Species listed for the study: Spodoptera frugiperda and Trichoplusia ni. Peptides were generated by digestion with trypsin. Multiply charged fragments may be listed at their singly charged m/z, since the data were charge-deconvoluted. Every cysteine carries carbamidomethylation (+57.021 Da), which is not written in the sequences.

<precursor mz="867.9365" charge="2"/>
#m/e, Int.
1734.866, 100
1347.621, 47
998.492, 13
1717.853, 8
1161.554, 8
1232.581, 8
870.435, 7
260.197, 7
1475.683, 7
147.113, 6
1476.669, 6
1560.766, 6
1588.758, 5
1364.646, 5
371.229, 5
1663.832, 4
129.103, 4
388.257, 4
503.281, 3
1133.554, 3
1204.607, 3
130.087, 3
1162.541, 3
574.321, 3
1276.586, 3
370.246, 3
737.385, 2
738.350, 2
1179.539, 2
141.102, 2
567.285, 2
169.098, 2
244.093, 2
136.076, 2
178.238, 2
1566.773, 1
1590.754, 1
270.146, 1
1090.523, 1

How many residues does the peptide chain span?
15 residues in total.

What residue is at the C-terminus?
Lysine (K)

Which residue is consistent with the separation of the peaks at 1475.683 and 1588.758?
The gap comes to 113.075. The residue that fits is leucine or isoleucine (L/I), residue mass 113.084.

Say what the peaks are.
{"1734.866": "p", "1347.621": "b12", "998.492": "b9", "1161.554": "b10", "1232.581": "b11", "870.435": "b8", "260.197": "y2", "1475.683": "b13", "147.113": "y1", "1560.766": "a14", "1588.758": "b14", "371.229": "y3-NH3", "1663.832": "y14", "129.103": "y1-H2O", "388.257": "y3", "503.281": "y4", "1133.554": "a10", "130.087": "y1-NH3", "574.321": "y5", "370.246": "y3-H2O", "737.385": "y6", "738.350": "b13 2+", "141.102": "a2", "169.098": "b2", "244.093": "int DQ", "136.076": "Y immonium", "1566.773": "y13", "270.146": "b3"}

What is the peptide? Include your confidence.
APTVSREEQYADQLK
ID confidence: 0.99

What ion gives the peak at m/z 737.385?
The peak at m/z 737.385 is y6: the last 6 residues (YADQLK), charge 1+.

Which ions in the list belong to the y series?
y1, y2, y3, y4, y5, y6, y13 and y14.

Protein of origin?
Coatomer subunit gamma (LOC113493971, A0A7E5VHV3, Trichoplusia ni), residues 596 to 610.

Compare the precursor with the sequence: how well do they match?
m/z (calc) = 867.9365; error = 0.0 ppm.